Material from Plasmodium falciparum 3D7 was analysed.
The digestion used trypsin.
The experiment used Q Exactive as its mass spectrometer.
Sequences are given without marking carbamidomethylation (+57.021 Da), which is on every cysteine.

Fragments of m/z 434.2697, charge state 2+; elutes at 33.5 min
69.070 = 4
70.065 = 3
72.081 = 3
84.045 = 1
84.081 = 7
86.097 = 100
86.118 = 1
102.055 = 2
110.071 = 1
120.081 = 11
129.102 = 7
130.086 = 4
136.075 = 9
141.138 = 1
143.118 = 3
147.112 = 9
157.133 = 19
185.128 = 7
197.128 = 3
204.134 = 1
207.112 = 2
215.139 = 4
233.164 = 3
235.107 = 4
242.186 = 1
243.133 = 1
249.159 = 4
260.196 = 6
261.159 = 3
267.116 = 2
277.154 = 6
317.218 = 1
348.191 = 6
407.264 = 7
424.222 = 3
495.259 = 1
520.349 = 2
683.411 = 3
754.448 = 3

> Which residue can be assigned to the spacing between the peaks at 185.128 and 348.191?
The distance between the peaks is 163.063, which fits the residue mass of tyrosine (Y), 163.063.

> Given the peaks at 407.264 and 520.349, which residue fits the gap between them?
Observed difference: 113.085. Matching residue: leucine or isoleucine (L/I). Residue mass: 113.084.

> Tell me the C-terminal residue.
Lysine, symbol K.

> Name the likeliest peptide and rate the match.
IAYIFLK 0.99

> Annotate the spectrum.
86.097: immonium L/I; 157.133: a2; 120.081: immonium F; 136.075: immonium Y; 147.112: y1; 185.128: b2; 129.102: y1-H2O; 407.264: y3; 84.081: immonium K-NH3; 348.191: b3; 260.196: y2; 277.154: internal-YI; 235.107: internal-AY; 130.086: y1-NH3; 249.159: internal-YI-CO; 233.164: internal-IF-CO; 424.222: internal-YIF; 754.448: y6; 261.159: internal-IF; 683.411: y5; 207.112: internal-AY-CO; 520.349: y4; 495.259: internal-AYIF; 242.186: y2-H2O